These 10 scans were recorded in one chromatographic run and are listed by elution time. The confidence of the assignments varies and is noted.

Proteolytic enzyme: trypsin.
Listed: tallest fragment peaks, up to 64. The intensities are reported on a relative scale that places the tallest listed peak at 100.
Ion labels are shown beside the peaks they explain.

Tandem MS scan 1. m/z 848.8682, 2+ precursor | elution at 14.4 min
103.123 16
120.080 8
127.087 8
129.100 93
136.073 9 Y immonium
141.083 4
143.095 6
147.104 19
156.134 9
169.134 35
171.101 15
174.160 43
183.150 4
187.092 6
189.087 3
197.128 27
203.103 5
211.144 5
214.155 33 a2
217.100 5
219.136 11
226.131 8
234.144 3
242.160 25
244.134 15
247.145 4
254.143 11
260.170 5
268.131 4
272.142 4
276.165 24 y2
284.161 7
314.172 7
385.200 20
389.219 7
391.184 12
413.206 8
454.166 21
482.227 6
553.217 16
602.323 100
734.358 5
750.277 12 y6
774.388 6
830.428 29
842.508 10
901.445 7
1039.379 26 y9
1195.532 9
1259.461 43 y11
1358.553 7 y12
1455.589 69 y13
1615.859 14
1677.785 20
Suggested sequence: QIPVGYSSN[Deamidated]DDEDTR (prob. 85%)
Modifications: deamidation on N9

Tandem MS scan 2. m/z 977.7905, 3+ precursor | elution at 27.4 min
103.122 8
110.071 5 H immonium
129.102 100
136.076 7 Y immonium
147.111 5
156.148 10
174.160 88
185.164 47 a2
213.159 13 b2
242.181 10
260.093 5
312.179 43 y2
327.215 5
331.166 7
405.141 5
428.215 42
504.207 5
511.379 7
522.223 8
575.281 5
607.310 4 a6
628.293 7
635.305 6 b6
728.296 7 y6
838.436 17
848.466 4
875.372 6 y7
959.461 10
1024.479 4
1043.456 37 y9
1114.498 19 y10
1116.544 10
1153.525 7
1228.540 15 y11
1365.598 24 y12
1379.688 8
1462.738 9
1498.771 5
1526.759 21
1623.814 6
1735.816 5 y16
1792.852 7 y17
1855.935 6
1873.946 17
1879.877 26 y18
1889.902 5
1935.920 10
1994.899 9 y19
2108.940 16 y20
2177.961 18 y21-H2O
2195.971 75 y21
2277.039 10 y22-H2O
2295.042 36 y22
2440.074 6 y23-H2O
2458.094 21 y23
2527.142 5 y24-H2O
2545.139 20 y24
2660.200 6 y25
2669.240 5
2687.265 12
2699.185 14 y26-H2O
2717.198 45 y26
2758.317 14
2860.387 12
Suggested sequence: VIGDSYVSNDSGTGIVHNAPAFGEDDHR via the M+2 peak (prob. 99%)
Modifications: none

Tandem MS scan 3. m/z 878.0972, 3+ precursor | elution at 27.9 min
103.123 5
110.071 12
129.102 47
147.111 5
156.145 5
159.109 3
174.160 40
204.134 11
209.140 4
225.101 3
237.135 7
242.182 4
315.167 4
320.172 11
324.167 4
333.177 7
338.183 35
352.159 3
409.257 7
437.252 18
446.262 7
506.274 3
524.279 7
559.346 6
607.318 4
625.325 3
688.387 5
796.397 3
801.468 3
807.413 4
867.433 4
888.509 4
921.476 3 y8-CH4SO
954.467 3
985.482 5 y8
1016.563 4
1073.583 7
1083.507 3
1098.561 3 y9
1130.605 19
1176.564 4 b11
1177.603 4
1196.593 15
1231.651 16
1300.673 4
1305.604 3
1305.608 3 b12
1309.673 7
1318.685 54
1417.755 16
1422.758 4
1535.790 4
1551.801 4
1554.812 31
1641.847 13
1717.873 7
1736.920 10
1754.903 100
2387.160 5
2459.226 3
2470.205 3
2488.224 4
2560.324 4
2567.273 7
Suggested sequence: SVYDSRGNPTVEVELTTEKGM[Oxidation]FR via the M+1 peak (prob. 60%)

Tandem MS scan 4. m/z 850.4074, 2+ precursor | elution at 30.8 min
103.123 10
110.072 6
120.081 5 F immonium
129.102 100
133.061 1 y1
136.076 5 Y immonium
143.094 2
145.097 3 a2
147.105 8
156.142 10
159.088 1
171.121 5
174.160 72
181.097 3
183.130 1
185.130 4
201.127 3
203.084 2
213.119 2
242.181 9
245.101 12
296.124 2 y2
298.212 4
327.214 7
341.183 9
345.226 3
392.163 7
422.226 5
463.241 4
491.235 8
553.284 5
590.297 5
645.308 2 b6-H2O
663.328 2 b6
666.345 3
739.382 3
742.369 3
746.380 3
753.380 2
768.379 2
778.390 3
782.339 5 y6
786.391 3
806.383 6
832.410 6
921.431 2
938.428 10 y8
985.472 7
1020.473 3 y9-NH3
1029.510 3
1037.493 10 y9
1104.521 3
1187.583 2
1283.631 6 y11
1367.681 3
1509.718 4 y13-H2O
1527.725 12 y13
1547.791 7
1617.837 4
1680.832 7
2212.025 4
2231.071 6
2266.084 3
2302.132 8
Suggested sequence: TAPM[Oxidation]FVVGVNEDKYN (prob. 75%); else TAP[Oxidation]MFVVGVNEDKYN (prob. 10%)

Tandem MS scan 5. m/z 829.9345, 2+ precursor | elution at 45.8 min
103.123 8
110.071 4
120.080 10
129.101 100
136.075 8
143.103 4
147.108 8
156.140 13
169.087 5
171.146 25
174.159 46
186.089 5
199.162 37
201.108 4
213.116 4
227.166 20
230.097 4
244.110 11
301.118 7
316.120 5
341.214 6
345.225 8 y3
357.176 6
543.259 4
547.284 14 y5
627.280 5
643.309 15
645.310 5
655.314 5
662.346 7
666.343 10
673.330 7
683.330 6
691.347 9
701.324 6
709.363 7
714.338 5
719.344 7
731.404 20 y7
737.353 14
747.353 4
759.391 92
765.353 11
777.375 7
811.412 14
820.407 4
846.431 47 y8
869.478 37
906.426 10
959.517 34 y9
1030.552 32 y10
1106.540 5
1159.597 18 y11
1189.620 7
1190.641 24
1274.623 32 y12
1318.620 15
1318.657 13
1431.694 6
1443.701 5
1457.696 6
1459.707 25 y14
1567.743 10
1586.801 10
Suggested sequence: VVGQDEAIDAISDAVR via the M+1 peak (prob. 90%)
Modifications: none

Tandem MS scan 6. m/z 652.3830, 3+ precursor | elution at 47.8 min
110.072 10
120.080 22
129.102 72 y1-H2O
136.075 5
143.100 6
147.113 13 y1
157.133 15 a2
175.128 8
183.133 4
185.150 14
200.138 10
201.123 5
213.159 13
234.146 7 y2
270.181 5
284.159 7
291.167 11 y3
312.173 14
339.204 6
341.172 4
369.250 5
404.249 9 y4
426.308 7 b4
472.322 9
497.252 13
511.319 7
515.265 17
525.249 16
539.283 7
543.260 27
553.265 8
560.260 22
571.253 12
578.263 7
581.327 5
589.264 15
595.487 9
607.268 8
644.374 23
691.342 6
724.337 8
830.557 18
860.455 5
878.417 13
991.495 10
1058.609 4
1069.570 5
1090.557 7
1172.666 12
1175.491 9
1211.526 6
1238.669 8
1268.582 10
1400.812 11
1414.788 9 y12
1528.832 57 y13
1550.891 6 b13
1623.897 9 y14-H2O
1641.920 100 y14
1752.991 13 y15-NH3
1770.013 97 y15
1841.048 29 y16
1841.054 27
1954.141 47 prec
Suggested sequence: LAKLNQLLRIEEELGSK via the M+1 peak (prob. 99%)
Modifications: none

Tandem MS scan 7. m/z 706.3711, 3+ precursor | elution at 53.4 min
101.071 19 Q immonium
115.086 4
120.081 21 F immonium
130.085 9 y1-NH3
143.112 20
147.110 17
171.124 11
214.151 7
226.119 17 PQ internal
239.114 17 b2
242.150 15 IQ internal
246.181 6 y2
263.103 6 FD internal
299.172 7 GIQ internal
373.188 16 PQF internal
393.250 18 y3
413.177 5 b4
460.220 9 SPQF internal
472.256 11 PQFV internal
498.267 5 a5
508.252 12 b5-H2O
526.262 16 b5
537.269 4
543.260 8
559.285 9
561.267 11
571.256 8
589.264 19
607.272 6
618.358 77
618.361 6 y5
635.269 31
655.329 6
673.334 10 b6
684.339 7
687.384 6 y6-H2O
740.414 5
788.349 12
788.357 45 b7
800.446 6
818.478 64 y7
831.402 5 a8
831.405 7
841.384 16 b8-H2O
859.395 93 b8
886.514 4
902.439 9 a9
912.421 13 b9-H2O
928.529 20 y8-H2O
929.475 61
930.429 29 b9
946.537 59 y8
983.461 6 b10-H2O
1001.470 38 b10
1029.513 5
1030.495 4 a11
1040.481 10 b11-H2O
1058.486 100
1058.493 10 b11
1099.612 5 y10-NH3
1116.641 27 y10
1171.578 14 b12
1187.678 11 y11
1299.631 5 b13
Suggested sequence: THSSIFDAAAGIQLSPQFVK (prob. 99%)
Modifications: none

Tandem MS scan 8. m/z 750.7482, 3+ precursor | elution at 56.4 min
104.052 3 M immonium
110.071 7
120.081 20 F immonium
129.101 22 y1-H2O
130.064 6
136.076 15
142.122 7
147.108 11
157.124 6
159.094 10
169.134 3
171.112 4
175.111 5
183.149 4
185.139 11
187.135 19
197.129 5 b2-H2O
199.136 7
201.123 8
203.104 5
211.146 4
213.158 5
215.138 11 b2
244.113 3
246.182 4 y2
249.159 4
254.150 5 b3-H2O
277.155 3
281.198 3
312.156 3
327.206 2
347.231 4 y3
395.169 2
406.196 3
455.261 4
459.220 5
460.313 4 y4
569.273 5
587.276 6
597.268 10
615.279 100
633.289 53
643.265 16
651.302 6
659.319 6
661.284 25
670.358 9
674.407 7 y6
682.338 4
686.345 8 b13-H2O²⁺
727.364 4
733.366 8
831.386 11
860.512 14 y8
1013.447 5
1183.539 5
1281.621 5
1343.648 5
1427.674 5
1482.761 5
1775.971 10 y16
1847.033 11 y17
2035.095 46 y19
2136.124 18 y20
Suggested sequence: LTGMAFRVPTTDVSVVDLTVK via the M+1 peak (prob. 90%)
Modifications: none

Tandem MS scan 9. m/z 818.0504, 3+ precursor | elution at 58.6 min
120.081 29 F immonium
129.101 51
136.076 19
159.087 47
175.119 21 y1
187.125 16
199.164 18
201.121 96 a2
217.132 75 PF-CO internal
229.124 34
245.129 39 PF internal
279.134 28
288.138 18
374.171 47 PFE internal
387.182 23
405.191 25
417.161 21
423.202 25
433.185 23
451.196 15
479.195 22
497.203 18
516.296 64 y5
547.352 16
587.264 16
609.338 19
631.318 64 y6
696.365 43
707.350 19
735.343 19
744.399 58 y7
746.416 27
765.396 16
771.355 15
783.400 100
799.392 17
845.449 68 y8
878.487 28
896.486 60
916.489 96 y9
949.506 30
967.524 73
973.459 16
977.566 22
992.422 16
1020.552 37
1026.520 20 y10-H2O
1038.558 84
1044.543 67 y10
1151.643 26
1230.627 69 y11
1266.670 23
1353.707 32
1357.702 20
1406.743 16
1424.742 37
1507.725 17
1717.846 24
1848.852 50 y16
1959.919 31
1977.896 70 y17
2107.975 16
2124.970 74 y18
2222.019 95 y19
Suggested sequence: DLPFEMDDEKWQATLDAGVNR via the M+2 peak (prob. 99%)
Modifications: none

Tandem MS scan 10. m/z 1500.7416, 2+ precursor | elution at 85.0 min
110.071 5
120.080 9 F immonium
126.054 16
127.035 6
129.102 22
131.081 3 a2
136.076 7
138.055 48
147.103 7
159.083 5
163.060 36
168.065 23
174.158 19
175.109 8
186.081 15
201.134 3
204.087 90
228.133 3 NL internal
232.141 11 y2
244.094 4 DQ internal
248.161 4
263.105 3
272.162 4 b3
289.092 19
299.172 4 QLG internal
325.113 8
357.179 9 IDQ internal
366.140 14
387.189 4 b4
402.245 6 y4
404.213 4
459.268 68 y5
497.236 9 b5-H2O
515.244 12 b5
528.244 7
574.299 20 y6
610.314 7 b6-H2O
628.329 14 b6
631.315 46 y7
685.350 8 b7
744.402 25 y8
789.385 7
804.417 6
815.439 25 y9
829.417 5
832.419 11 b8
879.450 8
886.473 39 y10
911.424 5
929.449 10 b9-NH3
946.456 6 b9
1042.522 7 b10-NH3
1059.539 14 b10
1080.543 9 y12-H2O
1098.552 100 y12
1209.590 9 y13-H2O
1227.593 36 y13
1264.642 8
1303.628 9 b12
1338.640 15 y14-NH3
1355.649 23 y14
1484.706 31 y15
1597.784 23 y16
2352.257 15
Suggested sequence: SAIDQLGFNLEDVLEQEPDAALGN[Deamidated]GGLGR via the M+1 peak (prob. 90%)
Modifications: deamidation on N24